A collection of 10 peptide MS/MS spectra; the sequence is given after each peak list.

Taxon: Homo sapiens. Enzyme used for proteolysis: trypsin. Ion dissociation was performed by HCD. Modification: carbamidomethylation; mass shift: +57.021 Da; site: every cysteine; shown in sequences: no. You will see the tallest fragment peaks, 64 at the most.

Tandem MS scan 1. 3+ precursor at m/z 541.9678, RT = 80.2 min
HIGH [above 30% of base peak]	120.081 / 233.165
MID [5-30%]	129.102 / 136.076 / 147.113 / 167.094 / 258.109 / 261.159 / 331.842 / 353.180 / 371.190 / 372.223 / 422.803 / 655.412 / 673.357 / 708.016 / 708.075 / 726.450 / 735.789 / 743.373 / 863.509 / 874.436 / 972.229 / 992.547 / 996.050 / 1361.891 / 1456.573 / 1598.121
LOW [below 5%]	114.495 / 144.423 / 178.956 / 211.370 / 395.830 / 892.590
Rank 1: FIQEIEHALGLGPAK picked at isotope +1
Match confidence: 90%
Other possibilities: none in contention
Cleavages seen: 7 of 14
Measured neutral mass: 1622.882 Da (M+1 peak)
Order taken from the database: F1-I2, Q3-I5, L9-L11, G12-A14
What each peak is: [(147.113, "y1"), (372.223, "y4"), (655.412, "y7"), (726.450, "y8"), (863.509, "y9"), (992.547, "y10"), (261.159, "b2"), (129.102, "y1-H2O"), (673.357, "y13-NH3^2"), (233.165, "a2"), (258.109, "internal QE"), (353.180, "internal IQE-H2O"), (371.190, "internal IQE"), (120.081, "Imm-F")]

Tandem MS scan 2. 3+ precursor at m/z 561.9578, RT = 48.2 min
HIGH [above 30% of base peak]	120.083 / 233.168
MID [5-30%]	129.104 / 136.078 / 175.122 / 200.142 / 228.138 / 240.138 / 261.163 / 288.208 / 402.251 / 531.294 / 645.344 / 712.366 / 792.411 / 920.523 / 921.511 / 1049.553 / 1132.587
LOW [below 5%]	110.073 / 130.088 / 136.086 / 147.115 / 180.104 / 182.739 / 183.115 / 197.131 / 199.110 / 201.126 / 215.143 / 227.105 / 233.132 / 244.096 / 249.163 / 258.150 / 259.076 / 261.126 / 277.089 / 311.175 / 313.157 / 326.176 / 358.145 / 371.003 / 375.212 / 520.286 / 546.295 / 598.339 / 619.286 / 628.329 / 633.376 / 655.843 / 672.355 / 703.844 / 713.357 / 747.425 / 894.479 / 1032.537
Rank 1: FLNLM(+15.99)EKFNENLR
Match confidence: 90%
Other possibilities: none in contention
Cleavages seen: 9 of 12
Measured neutral mass: 1682.852 Da
Order taken from the database: F1-L2, L4-M5, E6-K7
What each peak is: [(175.122, "y1"), (288.208, "y2"), (402.251, "y3"), (531.294, "y4"), (645.344, "y5"), (792.411, "y6"), (1049.553, "y8"), (712.366, "y11^2"), (261.163, "b2"), (375.212, "b3"), (1132.587, "y9-CH4SO"), (703.844, "y11-NH3^2"), (233.168, "a2"), (200.142, "internal LN-CO"), (228.138, "internal LN"), (240.138, "internal EK-H2O"), (244.096, "internal NE"), (258.150, "internal EK"), (259.076, "internal M(+15.99)E-H2O"), (277.089, "internal M(+15.99)E"), (120.083, "Imm-F")]

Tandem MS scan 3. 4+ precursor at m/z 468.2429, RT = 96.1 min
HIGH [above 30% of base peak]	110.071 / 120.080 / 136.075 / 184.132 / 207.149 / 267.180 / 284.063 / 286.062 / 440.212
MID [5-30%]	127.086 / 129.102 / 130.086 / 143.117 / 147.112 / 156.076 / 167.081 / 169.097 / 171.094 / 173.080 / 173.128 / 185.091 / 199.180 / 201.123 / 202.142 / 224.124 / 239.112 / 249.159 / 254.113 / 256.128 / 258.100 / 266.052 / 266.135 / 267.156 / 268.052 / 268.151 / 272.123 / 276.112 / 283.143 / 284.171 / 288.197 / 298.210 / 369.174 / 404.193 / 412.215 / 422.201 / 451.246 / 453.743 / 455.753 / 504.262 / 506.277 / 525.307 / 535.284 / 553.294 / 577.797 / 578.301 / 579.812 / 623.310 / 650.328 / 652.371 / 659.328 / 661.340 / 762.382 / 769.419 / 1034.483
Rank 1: PSSPALYFTHDASLVHK
Match confidence: 99%
Other possibilities: none in contention
Cleavages seen: 11 of 16
Measured neutral mass: 1868.942 Da
Order taken from the database: P1-S2, D11-V15
What each peak is: [(147.112, "y1"), (284.171, "y2"), (769.419, "y7"), (453.743, "y8^2"), (504.262, "y9^2"), (577.797, "y10^2"), (659.328, "y11^2"), (185.091, "b2"), (272.123, "b3"), (369.174, "b4"), (440.212, "b5"), (553.294, "b6"), (129.102, "y1-H2O"), (130.086, "y1-NH3"), (650.328, "y11-H2O^2"), (167.081, "b2-H2O"), (254.113, "b3-H2O"), (422.201, "b5-H2O"), (535.284, "b6-H2O"), (412.215, "a5"), (256.128, "internal SPA"), (110.071, "Imm-H"), (120.080, "Imm-F"), (136.075, "Imm-Y"), (578.301, "y10^2 13C")]

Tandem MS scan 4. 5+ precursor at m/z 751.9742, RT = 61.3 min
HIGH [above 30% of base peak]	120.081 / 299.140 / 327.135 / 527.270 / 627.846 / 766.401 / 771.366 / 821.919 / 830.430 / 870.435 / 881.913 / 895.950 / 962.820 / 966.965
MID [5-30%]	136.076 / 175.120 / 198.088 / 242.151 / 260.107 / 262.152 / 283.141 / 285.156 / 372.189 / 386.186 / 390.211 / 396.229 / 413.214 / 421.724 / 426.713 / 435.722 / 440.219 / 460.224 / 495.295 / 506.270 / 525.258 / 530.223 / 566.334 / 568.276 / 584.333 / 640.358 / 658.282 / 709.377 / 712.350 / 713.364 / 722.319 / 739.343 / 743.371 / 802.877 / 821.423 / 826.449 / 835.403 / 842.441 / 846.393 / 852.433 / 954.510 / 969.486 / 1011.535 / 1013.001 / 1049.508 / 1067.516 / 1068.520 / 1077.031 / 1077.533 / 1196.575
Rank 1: EREDQLVPGQLVAM(+15.99)LQGIASGMNYLSNHNYVHR
Match confidence: 90%
Other possibilities: none in contention
Cleavages seen: 11 of 32
Measured neutral mass: 3754.835 Da
Order taken from the database: E1-D4, P8-V12, A13-Q16, G17-I18, G21-N27, H28-H32
What each peak is: [(175.120, "y1"), (413.214, "y6^2"), (802.877, "y13^2"), (846.393, "y14^2"), (881.913, "y15^2"), (966.965, "y17^2"), (1196.575, "y21^2"), (962.820, "y26^3"), (530.223, "b4"), (658.282, "b5"), (771.366, "b6"), (386.186, "b6^2"), (870.435, "b7"), (435.722, "b7^2"), (852.433, "b7-H2O"), (426.713, "b7-H2O^2"), (568.276, "b10-NH3^2"), (709.377, "b13-H2O^2"), (743.371, "a6"), (842.441, "a7"), (242.151, "internal GIA"), (283.141, "internal PGQ"), (396.229, "internal PGQL"), (460.224, "internal AM(+15.99)LQ"), (495.295, "internal PGQLV"), (566.334, "internal PGQLVA"), (136.076, "Imm-Y")]

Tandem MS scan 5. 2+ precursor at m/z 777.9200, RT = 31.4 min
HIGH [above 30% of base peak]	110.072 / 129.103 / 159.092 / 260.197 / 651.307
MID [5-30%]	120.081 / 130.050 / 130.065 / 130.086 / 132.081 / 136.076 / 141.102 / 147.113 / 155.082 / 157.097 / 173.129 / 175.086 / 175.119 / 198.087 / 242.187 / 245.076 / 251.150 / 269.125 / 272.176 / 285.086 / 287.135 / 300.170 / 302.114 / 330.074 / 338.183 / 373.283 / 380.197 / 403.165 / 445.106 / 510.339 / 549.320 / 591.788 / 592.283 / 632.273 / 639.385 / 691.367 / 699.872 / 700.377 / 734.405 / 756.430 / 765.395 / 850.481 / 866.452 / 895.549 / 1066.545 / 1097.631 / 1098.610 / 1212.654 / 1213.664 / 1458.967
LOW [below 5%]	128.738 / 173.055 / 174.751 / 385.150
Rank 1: (+43.01)-IWDTTQKEHLLK
Match confidence: 99%
Other possibilities: none in contention
Cleavages seen: 8 of 11
Measured neutral mass: 1553.825 Da
Order taken from the database: T4-K7
What each peak is: [(147.113, "y1"), (260.197, "y2"), (373.283, "y3"), (510.339, "y4"), (639.385, "y5"), (1097.631, "y9"), (549.320, "y9^2"), (1212.654, "y10"), (699.872, "y11^2"), (157.097, "b1"), (130.086, "y1-NH3"), (242.187, "y2-H2O"), (691.367, "y11-NH3^2"), (129.103, "a1"), (251.150, "internal HL"), (302.114, "internal WD"), (110.072, "Imm-H"), (159.092, "Imm-W"), (700.377, "y11^2 13C"), (1213.664, "y10 13C")]

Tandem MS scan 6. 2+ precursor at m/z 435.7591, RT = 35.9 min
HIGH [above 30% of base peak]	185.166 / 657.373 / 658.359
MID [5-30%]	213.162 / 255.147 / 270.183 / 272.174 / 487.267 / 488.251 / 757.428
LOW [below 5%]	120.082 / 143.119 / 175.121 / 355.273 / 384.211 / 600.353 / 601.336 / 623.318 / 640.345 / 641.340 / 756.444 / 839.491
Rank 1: LVGISQ(+0.98)PR
Match confidence: 99%
Other possibilities: none in contention
Cleavages seen: 6 of 7
Measured neutral mass: 869.504 Da
Order taken from the database: S5-Q6
What each peak is: [(175.121, "y1"), (272.174, "y2"), (488.251, "y4"), (601.336, "y5"), (658.359, "y6"), (757.428, "y7"), (213.162, "b2"), (270.183, "b3"), (255.147, "y2-NH3"), (640.345, "y6-H2O"), (185.166, "a2")]

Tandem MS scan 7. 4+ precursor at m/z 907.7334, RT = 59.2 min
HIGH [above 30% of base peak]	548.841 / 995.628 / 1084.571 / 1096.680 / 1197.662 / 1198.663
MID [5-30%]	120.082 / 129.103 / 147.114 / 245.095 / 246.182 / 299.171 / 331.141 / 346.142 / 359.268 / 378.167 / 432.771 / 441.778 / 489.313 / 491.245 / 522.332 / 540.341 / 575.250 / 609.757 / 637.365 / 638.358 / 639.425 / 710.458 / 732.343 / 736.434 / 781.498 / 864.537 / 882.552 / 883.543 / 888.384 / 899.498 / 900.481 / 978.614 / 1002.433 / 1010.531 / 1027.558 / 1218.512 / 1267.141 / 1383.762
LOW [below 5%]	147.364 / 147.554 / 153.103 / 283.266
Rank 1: KLQGLVAATITPM(+15.99)TENGEINFSVIGQYVDYLVK
Match confidence: 99%
Other possibilities: none in contention
Cleavages seen: 17 of 32
Measured neutral mass: 3626.904 Da
Order taken from the database: K1-V6, P12-F21, S22-V23
What each peak is: [(147.114, "y1"), (246.182, "y2"), (359.268, "y3"), (522.332, "y4"), (637.365, "y5"), (736.434, "y6"), (899.498, "y7"), (1027.558, "y8"), (1084.571, "y9"), (1197.662, "y10"), (1383.762, "y12"), (639.425, "b6"), (710.458, "b7"), (781.498, "b8"), (882.552, "b9"), (441.778, "b9^2"), (995.628, "b10"), (1096.680, "b11"), (548.841, "b11^2"), (129.103, "y1-H2O"), (1010.531, "y8-NH3"), (864.537, "b9-H2O"), (432.771, "b9-H2O^2"), (978.614, "b10-NH3"), (489.313, "b10-H2O^2"), (540.341, "b11-NH3^2"), (245.095, "internal PM(+15.99)"), (299.171, "internal LQG"), (378.167, "internal YVD"), (120.082, "Imm-F"), (1198.663, "y10 13C")]

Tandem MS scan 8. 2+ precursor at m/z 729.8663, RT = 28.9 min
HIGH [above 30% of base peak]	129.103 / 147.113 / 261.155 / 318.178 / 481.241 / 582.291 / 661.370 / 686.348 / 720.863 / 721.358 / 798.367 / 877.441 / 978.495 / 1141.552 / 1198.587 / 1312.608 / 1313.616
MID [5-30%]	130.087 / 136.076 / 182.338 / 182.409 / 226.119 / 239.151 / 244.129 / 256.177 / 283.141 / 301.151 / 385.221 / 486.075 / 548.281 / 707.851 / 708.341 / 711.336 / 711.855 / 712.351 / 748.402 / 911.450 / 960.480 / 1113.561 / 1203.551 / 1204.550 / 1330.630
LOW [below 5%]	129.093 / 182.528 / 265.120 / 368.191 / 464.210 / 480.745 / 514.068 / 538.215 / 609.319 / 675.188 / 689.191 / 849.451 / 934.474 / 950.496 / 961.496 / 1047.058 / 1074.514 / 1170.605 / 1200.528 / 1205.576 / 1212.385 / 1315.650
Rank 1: VREYLSETYGNK
Match confidence: 99%
Other possibilities: none in contention
Cleavages seen: 10 of 11
Measured neutral mass: 1457.718 Da
Order taken from the database: V1-R2
What each peak is: [(147.113, "y1"), (261.155, "y2"), (318.178, "y3"), (481.241, "y4"), (582.291, "y5"), (711.336, "y6"), (798.367, "y7"), (911.450, "y8"), (1074.514, "y9"), (1203.551, "y10"), (256.177, "b2"), (385.221, "b3"), (548.281, "b4"), (661.370, "b5"), (748.402, "b6"), (877.441, "b7"), (978.495, "b8"), (1141.552, "b9"), (1198.587, "b10"), (1312.608, "b11"), (129.103, "y1-H2O"), (130.087, "y1-NH3"), (244.129, "y2-NH3"), (301.151, "y3-NH3"), (464.210, "y4-NH3"), (239.151, "b2-NH3"), (368.191, "b3-NH3"), (960.480, "b8-H2O"), (480.745, "b8-H2O^2"), (849.451, "a7"), (950.496, "a8"), (1113.561, "a9"), (720.863, "p-H2O^2"), (721.358, "p-NH3^2"), (265.120, "internal TY"), (136.076, "Imm-Y"), (1204.550, "y10 13C"), (1313.616, "b11 13C")]

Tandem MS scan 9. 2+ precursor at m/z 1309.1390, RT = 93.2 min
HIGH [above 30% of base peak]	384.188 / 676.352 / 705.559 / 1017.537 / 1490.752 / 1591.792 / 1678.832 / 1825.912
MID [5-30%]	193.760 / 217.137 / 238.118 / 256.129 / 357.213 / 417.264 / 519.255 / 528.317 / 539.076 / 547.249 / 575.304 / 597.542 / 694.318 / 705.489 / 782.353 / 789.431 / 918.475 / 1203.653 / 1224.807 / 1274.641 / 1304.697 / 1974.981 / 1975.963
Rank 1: MIPASQYFSTGETSVVELTAEEVK picked at isotope +1
Match confidence: 90%
Other possibilities: none in contention
Cleavages seen: 11 of 23
Measured neutral mass: 2616.263 Da (M+1 peak)
Order taken from the database: M1-Y7, G11-E12, S14-V15, A20-K24
What each peak is: [(575.304, "y5"), (676.352, "y6"), (789.431, "y7"), (918.475, "y8"), (1017.537, "y9"), (1203.653, "y11"), (1304.697, "y12"), (1490.752, "y14"), (1591.792, "y15"), (1678.832, "y16"), (1825.912, "y17"), (357.213, "y3-H2O"), (217.137, "a2"), (238.118, "internal PAS-H2O"), (256.129, "internal PAS"), (384.188, "internal PASQ"), (547.249, "internal PASQY"), (694.318, "internal PASQYF")]

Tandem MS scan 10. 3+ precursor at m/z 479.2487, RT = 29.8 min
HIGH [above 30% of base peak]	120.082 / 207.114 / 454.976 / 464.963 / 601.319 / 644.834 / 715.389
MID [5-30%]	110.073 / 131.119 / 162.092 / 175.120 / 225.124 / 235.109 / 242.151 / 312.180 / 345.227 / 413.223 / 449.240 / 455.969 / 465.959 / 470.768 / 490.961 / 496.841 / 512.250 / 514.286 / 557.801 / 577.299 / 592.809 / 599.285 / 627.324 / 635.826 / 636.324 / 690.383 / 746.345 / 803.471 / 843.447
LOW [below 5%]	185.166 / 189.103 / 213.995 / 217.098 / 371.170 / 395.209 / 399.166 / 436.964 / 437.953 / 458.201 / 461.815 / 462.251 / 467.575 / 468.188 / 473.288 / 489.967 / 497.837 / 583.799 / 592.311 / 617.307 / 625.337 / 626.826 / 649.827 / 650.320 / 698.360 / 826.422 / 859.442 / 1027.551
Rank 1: FSSSSHLIQHHR
Match confidence: 99%
Other possibilities: none in contention
Cleavages seen: 11 of 11
Measured neutral mass: 1434.724 Da
Order taken from the database: none
What each peak is: [(175.120, "y1"), (312.180, "y2"), (449.240, "y3"), (225.124, "y3^2"), (577.299, "y4"), (690.383, "y5"), (803.471, "y6"), (470.768, "y7^2"), (1027.551, "y8"), (514.286, "y8^2"), (557.801, "y9^2"), (601.319, "y10^2"), (644.834, "y11^2"), (235.109, "b2"), (746.345, "b7"), (859.442, "b8"), (462.251, "y7-NH3^2"), (592.311, "y10-H2O^2"), (592.809, "y10-NH3^2"), (635.826, "y11-H2O^2"), (636.324, "y11-NH3^2"), (217.098, "b2-H2O"), (207.114, "a2"), (242.151, "internal IQ"), (399.166, "internal SSSH"), (110.073, "Imm-H"), (120.082, "Imm-F")]